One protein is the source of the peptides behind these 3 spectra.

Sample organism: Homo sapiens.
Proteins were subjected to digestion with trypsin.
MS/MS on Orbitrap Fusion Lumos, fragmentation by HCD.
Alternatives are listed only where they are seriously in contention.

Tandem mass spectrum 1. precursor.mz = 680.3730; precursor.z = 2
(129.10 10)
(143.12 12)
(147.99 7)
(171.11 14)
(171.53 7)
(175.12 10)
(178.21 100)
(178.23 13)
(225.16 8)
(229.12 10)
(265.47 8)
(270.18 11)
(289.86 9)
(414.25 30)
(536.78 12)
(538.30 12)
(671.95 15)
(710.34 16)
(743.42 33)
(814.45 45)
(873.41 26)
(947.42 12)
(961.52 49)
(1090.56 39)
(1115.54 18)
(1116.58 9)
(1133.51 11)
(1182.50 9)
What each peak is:
m/z 175.12: y1
m/z 414.25: y4
m/z 743.42: y6
m/z 814.45: y7
m/z 961.52: y8
m/z 1090.56: y9
m/z 171.11: b2
m/z 270.18: b3
m/z 536.78: y9-H2O 2+
m/z 143.12: a2
m/z 229.12: int(VE)
Top candidate: GIVEFASK(+114.04)PAAR - 99%

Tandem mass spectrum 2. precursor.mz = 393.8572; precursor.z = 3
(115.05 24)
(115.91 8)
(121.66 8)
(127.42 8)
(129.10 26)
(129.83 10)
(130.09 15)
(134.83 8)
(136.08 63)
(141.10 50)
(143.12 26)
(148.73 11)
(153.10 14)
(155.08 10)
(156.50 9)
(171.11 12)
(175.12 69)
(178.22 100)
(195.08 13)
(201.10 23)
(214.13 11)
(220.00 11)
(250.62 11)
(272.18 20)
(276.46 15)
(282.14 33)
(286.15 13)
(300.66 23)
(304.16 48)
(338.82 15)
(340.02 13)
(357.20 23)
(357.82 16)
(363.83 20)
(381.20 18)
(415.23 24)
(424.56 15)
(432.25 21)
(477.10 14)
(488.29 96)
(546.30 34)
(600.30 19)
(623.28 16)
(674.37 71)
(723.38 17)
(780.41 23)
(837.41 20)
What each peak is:
m/z 175.12: y1
m/z 304.16: y2
m/z 546.30: y3
m/z 674.37: y4
m/z 837.41: y5
m/z 286.15: y2-H2O
m/z 195.08: b2-NH3
m/z 136.08: imm. Y
Top candidate: NPMYQK(+114.04)ER - 99%

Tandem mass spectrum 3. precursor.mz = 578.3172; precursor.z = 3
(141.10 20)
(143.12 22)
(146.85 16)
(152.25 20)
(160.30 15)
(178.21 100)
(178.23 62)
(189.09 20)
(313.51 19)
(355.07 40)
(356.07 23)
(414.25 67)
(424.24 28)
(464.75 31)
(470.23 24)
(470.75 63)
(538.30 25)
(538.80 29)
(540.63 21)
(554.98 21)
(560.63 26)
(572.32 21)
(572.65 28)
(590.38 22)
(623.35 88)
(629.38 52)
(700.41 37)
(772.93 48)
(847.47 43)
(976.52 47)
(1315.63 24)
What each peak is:
m/z 414.25: y4
m/z 629.38: y6
m/z 700.41: y7
m/z 847.47: y8
m/z 424.24: y8 2+
m/z 976.52: y9
m/z 538.30: y10 2+
m/z 623.35: y12 2+
m/z 772.93: y14 2+
m/z 189.09: b2
m/z 572.65: precursor-NH3 3+
m/z 538.80: y10 2+ iso1
Top candidate: STGK(+114.04)GIVEFASKPAAR - 99%

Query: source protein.
Splicing factor, proline- and glutamine-rich (SFPQ, P23246).

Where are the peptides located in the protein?
STGKGIVEFASKPAAR (410-425), GIVEFASKPAAR (414-425), NPMYQKER (467-474).

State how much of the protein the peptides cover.
3% of the sequence (24 out of 707 residues).